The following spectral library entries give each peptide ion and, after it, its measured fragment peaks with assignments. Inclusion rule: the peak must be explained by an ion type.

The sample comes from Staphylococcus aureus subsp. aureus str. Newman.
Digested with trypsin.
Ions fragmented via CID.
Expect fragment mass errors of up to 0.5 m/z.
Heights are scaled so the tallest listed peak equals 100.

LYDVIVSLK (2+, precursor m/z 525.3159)
249.13: 26 "a2"
277.14: 15 "b2"
347.24: 10 "y3"
392.19: 11 "b3"
446.34: 8 "y4"
516.15: 16 "parent-H2O++"
559.46: 19 "y5"
604.37: 6 "b5"
658.53: 13 "y6"
703.48: 5 "b6"
773.53: 100 "y7"
936.61: 8 "y8"
Certainty: 0.99

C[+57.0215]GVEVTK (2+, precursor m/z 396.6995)
129.16: 4 "y1-H2O"
218.03: 4 "b2"
248.24: 8 "y2"
289.20: 2 "a3"
317.25: 13 "b3"
347.24: 10 "y3"
387.52: 100 "parent-H2O++"
446.19: 5 "b4"
458.30: 3 "y4-H2O"
476.33: 19 "y4"
545.31: 3 "b5"
575.40: 14 "y5"
628.39: 3 "b6-H2O"
632.42: 9 "y6"
646.35: 2 "b6"
Certainty: 0.99

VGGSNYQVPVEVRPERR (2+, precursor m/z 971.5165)
557.29: 2 "y4"
706.29: 2 "b7"
788.36: 4 "b8-NH3"
794.45: 3 "y6-H2O"
795.48: 3 "y6-NH3"
805.37: 4 "b8"
806.35: 1 "b8 13C"
812.52: 6 "y6"
813.57: 3 "y6 13C"
884.74: 24 "b16++ or y15-H2O++"
885.45: 5 "b9-NH3"
893.69: 65 "y15++"
941.78: 100 "y7"
962.70: 16 "parent-H2O++"
1130.56: 4 "b11"
1131.68: 3 "b11 13C"
1385.72: 4 "b13"
1386.86: 3 "b13 13C"
1611.86: 7 "b15"
1612.94: 6 "b15 13C"
1750.98: 3 "b16-NH3"
1752.09: 2 "b16-NH3 13C"
1767.92: 14 "b16"
1768.99: 13 "b16 13C"
Certainty: 0.99

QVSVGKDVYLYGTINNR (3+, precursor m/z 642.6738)
403.28: 25 "y3"
516.32: 26 "y4"
536.48: 33 "b10-H2O++"
557.51: 7 "y9++"
617.70: 64 "y5 or b11-H2O++"
626.94: 49 "b11++"
674.40: 100 "y6"
675.50: 11 "y6 13C"
757.17: 20 "y13++"
762.65: 10 "b14++"
806.64: 7 "y14++"
819.53: 33 "b15++ or y7-H2O"
837.60: 61 "y7"
838.58: 18 "y7 13C"
850.24: 61 "y15++"
876.68: 11 "b16++"
950.65: 10 "y8"
951.72: 6 "y8 13C"
1089.77: 17 "b10"
1090.82: 6 "b10 13C"
Certainty: 0.99